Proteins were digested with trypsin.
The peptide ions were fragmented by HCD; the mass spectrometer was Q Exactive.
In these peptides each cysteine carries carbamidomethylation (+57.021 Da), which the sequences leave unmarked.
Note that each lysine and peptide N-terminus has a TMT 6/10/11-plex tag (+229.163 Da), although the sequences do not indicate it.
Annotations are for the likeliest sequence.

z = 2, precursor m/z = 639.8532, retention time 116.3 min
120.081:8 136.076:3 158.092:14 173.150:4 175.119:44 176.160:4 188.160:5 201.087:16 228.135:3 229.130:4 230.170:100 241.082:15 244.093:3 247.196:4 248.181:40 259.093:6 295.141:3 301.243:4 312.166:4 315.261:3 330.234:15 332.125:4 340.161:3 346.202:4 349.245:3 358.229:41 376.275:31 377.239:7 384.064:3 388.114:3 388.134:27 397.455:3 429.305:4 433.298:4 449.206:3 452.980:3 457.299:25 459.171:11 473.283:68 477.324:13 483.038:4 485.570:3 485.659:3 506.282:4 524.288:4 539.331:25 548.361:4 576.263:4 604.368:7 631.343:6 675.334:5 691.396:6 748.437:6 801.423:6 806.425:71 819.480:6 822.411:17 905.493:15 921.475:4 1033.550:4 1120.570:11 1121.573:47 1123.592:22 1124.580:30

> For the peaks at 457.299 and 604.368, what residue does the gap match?
Gap 147.069: phenylalanine (F), residue mass 147.068.

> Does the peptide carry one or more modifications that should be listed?
None.

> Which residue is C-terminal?
Arginine, written R.

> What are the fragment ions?
imm(F) 120.081; y_1-17 158.092; y_1 175.119; internal-VQ 228.135; y_2-17 229.130; tag ion 230.170; a_1 330.234; b_1 358.229; a_2 429.305; internal-VFSD 449.206; b_2 457.299; y_4 473.283; b_3 604.368; precursor-17^2 631.343; b_4 691.396; b_5 806.425; y_7 822.411; b_6 905.493; y_8 921.475; b_7 1033.550

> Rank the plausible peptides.
QVFSDVQAR [confident]

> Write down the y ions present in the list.
y1, y4, y7 and y8.

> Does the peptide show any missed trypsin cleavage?
There are none.

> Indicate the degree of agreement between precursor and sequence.
We calculate m/z 639.8538, so the error is -1.0 ppm.